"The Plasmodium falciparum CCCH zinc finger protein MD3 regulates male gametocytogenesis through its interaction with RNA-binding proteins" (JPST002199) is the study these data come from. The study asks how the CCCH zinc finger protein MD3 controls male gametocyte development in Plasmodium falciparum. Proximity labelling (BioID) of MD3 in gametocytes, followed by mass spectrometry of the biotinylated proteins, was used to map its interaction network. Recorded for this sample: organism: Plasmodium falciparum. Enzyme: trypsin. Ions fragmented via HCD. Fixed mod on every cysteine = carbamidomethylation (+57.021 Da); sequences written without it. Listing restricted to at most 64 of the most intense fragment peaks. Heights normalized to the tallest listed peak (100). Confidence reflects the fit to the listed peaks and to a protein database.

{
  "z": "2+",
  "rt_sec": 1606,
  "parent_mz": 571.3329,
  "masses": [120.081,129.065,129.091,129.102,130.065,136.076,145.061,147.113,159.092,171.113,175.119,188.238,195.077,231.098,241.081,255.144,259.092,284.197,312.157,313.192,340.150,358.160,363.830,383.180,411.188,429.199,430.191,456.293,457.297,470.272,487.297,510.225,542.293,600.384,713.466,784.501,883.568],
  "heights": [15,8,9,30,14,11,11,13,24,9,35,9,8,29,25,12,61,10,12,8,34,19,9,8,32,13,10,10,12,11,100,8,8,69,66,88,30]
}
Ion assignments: 175.119: y1 +R | 487.297: y4 +PSK | 600.384: y5 +I | 713.466: y6 +I | 784.501: y7 +A | 883.568: y8 +V | 259.092: b2 +EE | 358.160: b3 +V | 429.199: b4 +A | 470.272: y4-NH3 | 241.081: b2-H2O | 340.150: b3-H2O | 411.188: b4-H2O | 231.098: a2 | 171.113: internal VA | 284.197: internal VAI
Call: EEVAIIPSKR (prob. 99%)
Mods: none
Elemental formula: C50H88N14O16
Precursor error: +0.9 ppm
Intensity explained: 72%
Observed mass: 1140.651 Da
Cleavage: one end was not made by the enzyme